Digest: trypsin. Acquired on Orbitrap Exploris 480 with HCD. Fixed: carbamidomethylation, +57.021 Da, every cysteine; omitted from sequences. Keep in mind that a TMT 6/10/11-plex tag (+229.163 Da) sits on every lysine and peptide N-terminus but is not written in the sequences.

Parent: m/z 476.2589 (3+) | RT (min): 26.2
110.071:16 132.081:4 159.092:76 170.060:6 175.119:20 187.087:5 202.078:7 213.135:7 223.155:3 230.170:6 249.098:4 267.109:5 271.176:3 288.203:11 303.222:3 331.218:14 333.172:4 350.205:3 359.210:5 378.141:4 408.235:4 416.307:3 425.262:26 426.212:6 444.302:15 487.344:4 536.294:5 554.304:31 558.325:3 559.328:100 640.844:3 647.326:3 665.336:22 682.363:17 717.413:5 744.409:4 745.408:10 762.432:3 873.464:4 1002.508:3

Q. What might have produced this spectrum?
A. TLDWQEHIR
Assignment confidence: 99%
Competing matches: none in contention

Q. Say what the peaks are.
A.
175.119,y1
288.203,y2
425.262,y3
213.135,y3++
554.304,y4
682.363,y5
331.218,b1
444.302,b2
559.328,b3
745.408,b4
873.464,b5
1002.508,b6
271.176,y2-NH3
408.235,y3-NH3
536.294,y4-H2O
665.336,y5-NH3
333.172,y5-NH3++
426.212,y6-NH3++
303.222,a1
416.307,a2
717.413,a4
249.098,internal EH-H2O
267.109,internal EH
110.071,H immonium
159.092,W immonium
230.170,whole tag